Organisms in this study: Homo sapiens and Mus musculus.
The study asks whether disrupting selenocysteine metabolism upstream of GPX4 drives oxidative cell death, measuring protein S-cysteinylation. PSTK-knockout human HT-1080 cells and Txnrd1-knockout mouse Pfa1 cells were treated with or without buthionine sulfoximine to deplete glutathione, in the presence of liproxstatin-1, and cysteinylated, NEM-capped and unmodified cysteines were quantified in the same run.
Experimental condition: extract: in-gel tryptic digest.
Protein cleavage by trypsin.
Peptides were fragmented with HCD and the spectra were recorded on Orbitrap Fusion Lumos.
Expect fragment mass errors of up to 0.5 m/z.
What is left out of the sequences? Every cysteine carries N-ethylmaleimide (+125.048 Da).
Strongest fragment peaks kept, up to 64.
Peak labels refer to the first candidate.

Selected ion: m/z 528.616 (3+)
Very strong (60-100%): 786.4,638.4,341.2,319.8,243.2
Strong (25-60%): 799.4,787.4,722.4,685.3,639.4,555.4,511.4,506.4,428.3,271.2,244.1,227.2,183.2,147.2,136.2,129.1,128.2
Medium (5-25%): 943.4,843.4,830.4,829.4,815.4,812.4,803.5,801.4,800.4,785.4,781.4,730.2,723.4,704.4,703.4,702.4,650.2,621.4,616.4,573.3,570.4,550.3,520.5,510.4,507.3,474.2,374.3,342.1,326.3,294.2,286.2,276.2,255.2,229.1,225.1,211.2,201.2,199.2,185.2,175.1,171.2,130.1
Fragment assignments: -
Leading candidate: no reliable match